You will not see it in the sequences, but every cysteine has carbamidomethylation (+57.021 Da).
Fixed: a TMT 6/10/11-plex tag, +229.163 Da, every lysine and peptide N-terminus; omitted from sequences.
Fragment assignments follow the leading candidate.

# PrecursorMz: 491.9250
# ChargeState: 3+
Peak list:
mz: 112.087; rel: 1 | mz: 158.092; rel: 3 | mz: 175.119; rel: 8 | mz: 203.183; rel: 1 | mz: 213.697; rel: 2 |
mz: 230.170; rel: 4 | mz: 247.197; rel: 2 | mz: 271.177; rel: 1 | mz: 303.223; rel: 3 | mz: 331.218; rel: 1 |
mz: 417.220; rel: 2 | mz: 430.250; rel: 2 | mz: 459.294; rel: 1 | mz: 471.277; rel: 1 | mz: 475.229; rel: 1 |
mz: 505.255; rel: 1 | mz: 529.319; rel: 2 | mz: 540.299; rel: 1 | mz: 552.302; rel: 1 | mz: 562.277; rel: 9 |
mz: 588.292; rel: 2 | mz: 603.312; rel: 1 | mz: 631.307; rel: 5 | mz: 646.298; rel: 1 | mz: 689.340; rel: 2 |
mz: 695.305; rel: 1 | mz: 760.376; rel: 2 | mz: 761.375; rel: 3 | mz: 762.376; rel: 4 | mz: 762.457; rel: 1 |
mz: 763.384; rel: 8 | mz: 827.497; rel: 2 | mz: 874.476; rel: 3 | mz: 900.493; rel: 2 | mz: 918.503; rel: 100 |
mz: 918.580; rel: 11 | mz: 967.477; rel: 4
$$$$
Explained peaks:
- y1 +R, 175.119
- y5, 417.220
- y9, 760.376
- b2 +AE, 430.250
- b3 +V, 529.319
- y1-NH3, 158.092
- immonium R-NH3, 112.087
- cleaved tag, 230.170
Candidate: AEVQGSGAQGGAGR
How sure: 90%
Competing matches: -
Modifications: only the fixed ones; Explained intensity: 12%; Bond coverage: 5 of 13; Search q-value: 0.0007; From protein: 3'-5' exoribonuclease HELZ2 (HELZ2, Q9BYK8); Organism: Homo sapiens; Order not shown by the fragments: A1-E2, Q4-G5, S6-Q9, G10-G13

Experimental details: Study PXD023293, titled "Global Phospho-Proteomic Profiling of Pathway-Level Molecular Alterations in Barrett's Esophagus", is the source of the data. The origin of the sample is Homo sapiens. Sample conditions: material: esophageal biopsy; multiplexed: Barrett's esophagus, paired adjacent normal and non-Barrett's control biopsies. Protease: trypsin. MS used: Q Exactive HF-X. Multiply charged fragments may be listed at their singly charged m/z, since the data were charge-deconvoluted.